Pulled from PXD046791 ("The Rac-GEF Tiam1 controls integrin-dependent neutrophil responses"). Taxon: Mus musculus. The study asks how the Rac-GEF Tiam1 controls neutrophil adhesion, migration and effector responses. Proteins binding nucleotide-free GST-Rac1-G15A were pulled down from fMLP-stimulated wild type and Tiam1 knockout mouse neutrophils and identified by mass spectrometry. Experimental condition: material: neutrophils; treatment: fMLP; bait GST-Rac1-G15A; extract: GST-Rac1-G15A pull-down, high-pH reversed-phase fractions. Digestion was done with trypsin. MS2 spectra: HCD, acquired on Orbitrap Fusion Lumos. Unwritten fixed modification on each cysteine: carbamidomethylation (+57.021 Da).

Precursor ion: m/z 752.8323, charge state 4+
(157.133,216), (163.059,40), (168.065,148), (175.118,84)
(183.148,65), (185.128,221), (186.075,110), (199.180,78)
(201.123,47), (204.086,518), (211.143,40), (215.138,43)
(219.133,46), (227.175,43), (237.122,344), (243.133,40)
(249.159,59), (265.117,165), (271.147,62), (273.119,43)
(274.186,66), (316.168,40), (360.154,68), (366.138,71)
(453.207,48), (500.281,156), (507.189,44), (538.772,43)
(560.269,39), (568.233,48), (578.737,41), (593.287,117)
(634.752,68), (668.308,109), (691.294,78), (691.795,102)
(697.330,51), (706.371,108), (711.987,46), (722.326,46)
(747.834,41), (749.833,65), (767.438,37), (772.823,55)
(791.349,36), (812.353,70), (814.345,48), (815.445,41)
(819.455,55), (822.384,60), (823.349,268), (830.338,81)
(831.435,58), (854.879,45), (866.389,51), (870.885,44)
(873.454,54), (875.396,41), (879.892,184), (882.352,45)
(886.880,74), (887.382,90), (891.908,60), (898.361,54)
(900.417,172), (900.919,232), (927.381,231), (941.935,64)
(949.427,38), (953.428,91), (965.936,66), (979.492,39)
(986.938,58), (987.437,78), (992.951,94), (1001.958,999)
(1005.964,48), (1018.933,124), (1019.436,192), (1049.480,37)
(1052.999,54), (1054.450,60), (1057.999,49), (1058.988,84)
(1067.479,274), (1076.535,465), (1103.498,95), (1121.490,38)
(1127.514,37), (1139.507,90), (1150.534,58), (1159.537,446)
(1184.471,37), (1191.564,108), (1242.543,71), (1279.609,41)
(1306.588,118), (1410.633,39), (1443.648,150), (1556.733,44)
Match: ALMPFDSLHDDPCLLTN[+892.3172]R selected as M+1
Confidence: highly likely, 90%
Chemical formula: C125H199N27O54S2; Bonds covered: 6 of 17; Taxon: Mus musculus; Stretches of unproven order: A1-L2, P4-H9, P12-N17
Fragment matches: a2 (157.133), ox HexNAc-2H2O (168.065), y1 (175.118), b2 (185.128), ox HexNAc-H2O (186.075), ox HexNAc (204.086), b3 (316.168), internal PFD (360.154), ox HexHexNAc (366.138), internal DSLH (453.207), internal PFDSL (560.269), internal PFDSLH (697.330), y7 (873.454), y15-NH3^2 (891.908), y15^2 (900.417), y15^2 iso1 (900.919), y16^2 (965.936), Y0^2 (1057.999), y9 (1103.498), b10 (1127.514), Y1^2 (1159.537), b11 (1242.543)